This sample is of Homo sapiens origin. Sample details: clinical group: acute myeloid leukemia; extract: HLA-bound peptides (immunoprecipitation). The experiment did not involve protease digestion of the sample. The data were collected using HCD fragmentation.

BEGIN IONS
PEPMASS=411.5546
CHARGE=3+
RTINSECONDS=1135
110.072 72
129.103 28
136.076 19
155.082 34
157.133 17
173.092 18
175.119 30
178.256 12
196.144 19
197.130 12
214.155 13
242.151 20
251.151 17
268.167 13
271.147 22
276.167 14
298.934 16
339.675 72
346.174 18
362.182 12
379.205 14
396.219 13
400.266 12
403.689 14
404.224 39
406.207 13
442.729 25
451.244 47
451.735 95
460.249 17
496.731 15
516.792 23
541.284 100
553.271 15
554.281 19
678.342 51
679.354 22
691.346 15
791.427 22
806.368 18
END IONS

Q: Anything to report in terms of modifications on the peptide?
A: No reportable modification.

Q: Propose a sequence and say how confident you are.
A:
  EAIQIHHQTR, probability 0.99

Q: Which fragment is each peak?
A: imm(H) at 110.072, a2 at 173.092, y1 at 175.119, internal-IQ-CO at 214.155, internal-IQ at 242.151, internal-IH at 251.151, y4^2 at 271.147, y2 at 276.167, y5^2 at 339.675, y6^2 at 396.219, y3 at 404.224, y7-H2O^2 at 451.244, y7-NH3^2 at 451.735, y7^2 at 460.249, y8^2 at 516.792, y4 at 541.284, y5 at 678.342, y6 at 791.427

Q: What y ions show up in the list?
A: y1, y2, y3, y4, y5, y6, y7 and y8.